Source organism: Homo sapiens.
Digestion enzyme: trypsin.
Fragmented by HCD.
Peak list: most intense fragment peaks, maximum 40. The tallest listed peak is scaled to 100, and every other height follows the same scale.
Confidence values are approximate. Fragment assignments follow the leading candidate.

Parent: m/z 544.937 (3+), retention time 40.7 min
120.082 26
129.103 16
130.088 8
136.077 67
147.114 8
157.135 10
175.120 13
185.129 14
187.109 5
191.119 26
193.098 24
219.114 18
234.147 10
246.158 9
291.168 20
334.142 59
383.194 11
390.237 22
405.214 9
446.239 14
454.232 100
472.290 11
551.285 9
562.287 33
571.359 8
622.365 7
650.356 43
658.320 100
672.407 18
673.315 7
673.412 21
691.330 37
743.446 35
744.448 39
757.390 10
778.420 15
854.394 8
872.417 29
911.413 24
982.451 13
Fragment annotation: 129.10 y1-H2O; 130.09 y1-NH3; 136.08 immonium Y; 147.11 y1; 187.11 y4-NH3 2+; 234.15 y2; 291.17 y3; 390.24 y4; 562.29 y6; 673.32 y7-H2O; 691.33 y7; 854.39 y8; 911.41 y9; 982.45 y10
Putative peptide: [+42.0106]-LNNAPVAGYEGDVGSK
Match confidence: 0.99
Theoretical neutral mass: 1631.7791 Da
Bond coverage: 9 of 15
Source protein: CMP-N-acetylneuraminate-beta-galactosamide-alpha-2,3-sialyltransferase 4 (ST3GAL4, Q11206)
Taxon: Homo sapiens
Precursor neutral mass: 1631.789 Da